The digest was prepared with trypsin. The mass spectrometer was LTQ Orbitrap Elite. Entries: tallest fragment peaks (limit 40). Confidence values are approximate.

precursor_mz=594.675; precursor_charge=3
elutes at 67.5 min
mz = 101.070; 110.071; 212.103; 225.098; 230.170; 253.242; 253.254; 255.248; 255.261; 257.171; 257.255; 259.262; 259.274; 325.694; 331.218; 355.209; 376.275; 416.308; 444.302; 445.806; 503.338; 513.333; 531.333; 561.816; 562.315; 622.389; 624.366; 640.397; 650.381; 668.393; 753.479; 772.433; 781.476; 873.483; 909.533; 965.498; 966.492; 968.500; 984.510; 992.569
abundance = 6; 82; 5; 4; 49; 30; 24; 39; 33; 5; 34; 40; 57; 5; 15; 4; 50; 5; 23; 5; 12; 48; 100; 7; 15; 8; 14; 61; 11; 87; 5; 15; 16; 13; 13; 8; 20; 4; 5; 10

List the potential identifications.
[TMT6plex]-TLSHLQTMQHK[TMT6plex]
Assignment confidence: 0.90
Next best: -

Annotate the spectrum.
imm Q at 101.070, imm H at 110.071, internal-SH at 225.098, cleaved tag at 230.170, y2++ at 257.171, b4-H2O++ at 325.694, b1 at 331.218, y1 at 376.275, a2 at 416.308, b2 at 444.302, a3 at 503.338, y2 at 513.333, b3 at 531.333, b8-H2O++ at 562.315, y3-NH3 at 624.366, a4 at 640.397, b4-H2O at 650.381, b4 at 668.393, a5 at 753.479, y4 at 772.433, b5 at 781.476, y5 at 873.483, b6 at 909.533, y6-NH3 at 984.510, b7-H2O at 992.569

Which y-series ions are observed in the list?
y1, y2, y4 and y5.